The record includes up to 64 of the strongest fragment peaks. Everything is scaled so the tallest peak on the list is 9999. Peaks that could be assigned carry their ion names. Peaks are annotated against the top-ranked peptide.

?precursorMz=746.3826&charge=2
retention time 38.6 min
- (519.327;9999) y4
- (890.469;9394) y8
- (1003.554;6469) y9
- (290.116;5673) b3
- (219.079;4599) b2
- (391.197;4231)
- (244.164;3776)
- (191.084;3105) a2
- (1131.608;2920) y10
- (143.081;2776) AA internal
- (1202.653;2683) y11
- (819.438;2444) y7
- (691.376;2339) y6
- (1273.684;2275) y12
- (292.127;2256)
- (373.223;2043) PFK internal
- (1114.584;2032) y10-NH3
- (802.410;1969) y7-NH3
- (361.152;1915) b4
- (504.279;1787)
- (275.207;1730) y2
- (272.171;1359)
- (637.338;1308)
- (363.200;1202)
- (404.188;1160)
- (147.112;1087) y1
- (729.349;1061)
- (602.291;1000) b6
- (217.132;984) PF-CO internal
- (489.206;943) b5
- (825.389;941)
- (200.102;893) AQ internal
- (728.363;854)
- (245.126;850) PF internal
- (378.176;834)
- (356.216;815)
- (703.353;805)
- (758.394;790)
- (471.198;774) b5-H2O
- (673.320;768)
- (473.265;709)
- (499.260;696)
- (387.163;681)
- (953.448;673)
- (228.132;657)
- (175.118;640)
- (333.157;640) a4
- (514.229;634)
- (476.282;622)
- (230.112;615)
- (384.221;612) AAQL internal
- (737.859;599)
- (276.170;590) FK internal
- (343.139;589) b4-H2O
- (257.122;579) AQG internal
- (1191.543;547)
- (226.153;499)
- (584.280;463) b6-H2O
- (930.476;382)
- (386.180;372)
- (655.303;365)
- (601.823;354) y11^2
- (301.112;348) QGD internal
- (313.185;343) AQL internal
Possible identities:
1) SMAAQLAQGDPFKK [99%]
Mods: none
Elemental formula: C65H106N18O20S
Monoisotopic mass: 1490.7551 Da
Precursor error: -3.0 ppm
Share of listed intensity explained: 70%
Cleavages seen: 10 of 13

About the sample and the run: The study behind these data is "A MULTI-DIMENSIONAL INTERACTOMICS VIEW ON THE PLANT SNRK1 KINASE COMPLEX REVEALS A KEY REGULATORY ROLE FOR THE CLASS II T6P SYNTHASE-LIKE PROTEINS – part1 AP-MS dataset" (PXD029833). Organism(s): Arabidopsis thaliana. GSrhino tag affinity purification on IgG magnetic beads from total protein extracts (some with DSP cross-linking or digitonin, or TAP), on-bead or in-solution Trypsin/Lys-C digestion, label-free LC-MS/MS on LTQ Orbitrap Velos or Q Exactive. Proteolysis was carried out with trypsin.